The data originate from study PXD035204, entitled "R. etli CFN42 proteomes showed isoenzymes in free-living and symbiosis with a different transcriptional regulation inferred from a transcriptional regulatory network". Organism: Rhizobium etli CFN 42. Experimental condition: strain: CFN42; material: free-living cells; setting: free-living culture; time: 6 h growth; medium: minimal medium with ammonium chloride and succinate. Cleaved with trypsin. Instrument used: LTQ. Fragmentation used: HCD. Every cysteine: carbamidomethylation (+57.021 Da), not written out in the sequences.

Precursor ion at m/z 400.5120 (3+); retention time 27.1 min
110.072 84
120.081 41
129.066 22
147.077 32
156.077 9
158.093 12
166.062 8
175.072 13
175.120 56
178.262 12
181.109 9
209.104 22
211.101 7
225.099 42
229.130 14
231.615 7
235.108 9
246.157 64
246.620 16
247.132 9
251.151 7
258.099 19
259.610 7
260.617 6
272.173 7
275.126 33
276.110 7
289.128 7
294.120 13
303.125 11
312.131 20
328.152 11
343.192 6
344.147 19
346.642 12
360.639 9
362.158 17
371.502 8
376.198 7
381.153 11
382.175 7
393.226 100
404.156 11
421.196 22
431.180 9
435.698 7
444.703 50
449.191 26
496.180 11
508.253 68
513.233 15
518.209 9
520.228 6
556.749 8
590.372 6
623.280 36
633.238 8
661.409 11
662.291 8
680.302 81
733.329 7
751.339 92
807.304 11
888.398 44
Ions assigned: immonium H (110.072) | immonium F (120.081) | AG internal (129.066) | a2 (147.077) | y1-NH3 (158.093) | b2 (175.072) | y1 (175.120) | HA-CO internal (181.109) | HA internal (209.104) | b4++ (225.099) | y2-NH3 (229.130) | y2 (246.157) | HH-CO internal (247.132) | b5++ (260.617) | HH internal (275.126) | b6++ (289.128) | b3-H2O (294.120) | b3 (312.131) | SHH-H2O internal (344.147) | b7++ (346.642) | SHH internal (362.158) | y10+++ (371.502) | y3-NH3 (376.198) | HAGD internal (381.153) | y3 (393.226) | b8++ (404.156) | a4 (421.196) | b4-H2O (431.180) | y8-H2O++ (435.698) | y8++ (444.703) | b4 (449.191) | y4 (508.253) | y9++ (513.233) | b5 (520.228) | y10++ (556.749) | y5 (623.280) | y6-H2O (662.291) | y6 (680.302) | y7-H2O (733.329) | y7 (751.339) | b8 (807.304) | y8 (888.398)
Peptide call: SSHHAGDDFAR
ID confidence: confident
Chemical formula: C49H70N18O18
Matched intensity: 85%
Bond coverage: 10 of 10
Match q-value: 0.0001
Taxon: Rhizobium etli
Measured neutral mass: 1198.514 Da
Stretches of unproven order: none